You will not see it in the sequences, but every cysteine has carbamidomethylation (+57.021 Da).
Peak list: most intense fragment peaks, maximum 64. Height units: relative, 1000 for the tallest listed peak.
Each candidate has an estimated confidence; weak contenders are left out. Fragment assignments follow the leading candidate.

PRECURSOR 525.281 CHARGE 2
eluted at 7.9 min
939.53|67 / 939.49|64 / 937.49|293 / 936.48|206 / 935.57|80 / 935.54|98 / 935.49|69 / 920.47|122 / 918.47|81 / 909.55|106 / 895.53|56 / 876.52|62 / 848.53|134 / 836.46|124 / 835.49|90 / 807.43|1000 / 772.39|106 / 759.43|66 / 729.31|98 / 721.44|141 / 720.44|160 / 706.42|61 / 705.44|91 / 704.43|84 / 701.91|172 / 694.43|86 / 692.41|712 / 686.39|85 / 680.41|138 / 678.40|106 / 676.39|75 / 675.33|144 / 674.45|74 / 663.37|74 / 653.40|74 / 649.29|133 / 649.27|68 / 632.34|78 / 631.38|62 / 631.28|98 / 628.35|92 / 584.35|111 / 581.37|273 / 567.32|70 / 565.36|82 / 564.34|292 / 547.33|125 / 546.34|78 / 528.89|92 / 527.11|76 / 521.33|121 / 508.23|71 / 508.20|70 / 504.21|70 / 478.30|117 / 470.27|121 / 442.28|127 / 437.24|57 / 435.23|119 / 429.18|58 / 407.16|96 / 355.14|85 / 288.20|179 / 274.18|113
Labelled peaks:
mz,ion
288.20,y2
564.34,y4
692.41,y5
807.43,y6
936.48,y7
649.29,b5
546.34,y4-H2O
547.33,y4-NH3
918.47,y7-H2O
631.28,b5-H2O
407.16,int(DQY)
What it could be:
1. LEDQYIIR	secure
Elemental formula: C47H76N12O15; Calculated monoisotopic mass: 1048.5553 Da; Matched intensity: 36%; Bonds covered: 6 of 7; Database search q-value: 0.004; Source protein: Adenylate kinase 7 (Ak7, Q9D2H2); Species: Mus musculus; Stretches of unproven order: I7-R8

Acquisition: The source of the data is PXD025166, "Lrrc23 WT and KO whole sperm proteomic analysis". Sample species: Mus musculus. The sample: material: sperm; genotype: wild type; extract: urea lysate, trypsin digest. The sample was digested using trypsin. Instrument of acquisition: timsTOF Pro.